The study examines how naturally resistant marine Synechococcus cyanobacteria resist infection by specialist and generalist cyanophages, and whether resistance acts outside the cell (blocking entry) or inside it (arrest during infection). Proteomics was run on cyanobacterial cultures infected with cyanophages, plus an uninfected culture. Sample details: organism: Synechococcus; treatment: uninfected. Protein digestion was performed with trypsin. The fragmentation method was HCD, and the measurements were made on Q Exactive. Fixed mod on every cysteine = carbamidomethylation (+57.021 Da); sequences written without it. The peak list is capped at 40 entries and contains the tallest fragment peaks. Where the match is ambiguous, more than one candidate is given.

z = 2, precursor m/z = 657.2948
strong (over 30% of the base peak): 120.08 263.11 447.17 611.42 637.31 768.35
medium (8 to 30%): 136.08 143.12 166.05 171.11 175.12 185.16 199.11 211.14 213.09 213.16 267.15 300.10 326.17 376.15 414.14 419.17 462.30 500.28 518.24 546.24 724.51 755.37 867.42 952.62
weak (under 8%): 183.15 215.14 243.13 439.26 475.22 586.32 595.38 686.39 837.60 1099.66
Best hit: [Gln->pyro-Glu]-QGMFVMPFMSR, probability 99%
Molecular formula: C59H88N14O14S3
Theoretical neutral mass: 1312.5767 Da
Error: -1.2 ppm
Matched intensity: 48%
Precursor neutral mass: 1312.575 Da
Residues the ladder does not order: Q1-M3, P7-S10
Interpreted peaks: 175.12 is y(1), 637.31 is y(5), 768.35 is y(6), 867.42 is y(7), 300.10 is b(3), 447.17 is b(4), 546.24 is b(5), 419.17 is a(4), 518.24 is a(5), 120.08 is imm(F)